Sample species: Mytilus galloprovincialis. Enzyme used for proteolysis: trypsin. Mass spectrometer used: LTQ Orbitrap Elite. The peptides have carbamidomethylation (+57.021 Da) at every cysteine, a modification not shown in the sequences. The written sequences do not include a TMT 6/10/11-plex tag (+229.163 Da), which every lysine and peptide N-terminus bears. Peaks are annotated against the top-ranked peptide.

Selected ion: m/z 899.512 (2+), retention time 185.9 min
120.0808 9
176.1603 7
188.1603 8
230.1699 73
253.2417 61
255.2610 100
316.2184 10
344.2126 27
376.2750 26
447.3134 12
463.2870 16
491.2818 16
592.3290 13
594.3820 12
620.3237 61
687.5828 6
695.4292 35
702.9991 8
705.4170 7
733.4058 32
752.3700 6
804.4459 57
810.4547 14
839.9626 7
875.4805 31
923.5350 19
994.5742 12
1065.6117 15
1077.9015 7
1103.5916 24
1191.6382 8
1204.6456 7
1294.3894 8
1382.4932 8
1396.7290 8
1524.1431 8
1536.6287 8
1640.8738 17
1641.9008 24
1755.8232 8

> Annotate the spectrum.
376.2750 y1 +K | 447.3134 y2 +A | 594.3820 y3 +F | 695.4292 y4 +T | 810.4547 y5 +D | 923.5350 y6 +L | 994.5742 y7 +A | 1065.6117 y8 +A | 344.2126 b1 +N | 491.2818 b2 +F | 620.3237 b3 +E | 733.4058 b4 +L | 804.4459 b5 +A | 875.4805 b6 +A | 1103.5916 b8 +LD | 1204.6456 b9 +T | 316.2184 a1 | 463.2870 a2 | 592.3290 a3 | 705.4170 a4 | 120.0808 imm. F | 230.1699 cleaved tag

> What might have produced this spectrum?
NFELAALDTFAK [near certain, 99%]

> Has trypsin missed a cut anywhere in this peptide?
Missed cleavages: none.

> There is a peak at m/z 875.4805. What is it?
Ion b6 is the peak at m/z 875.4805: the first 6 residues (NFELAA), charge 1+.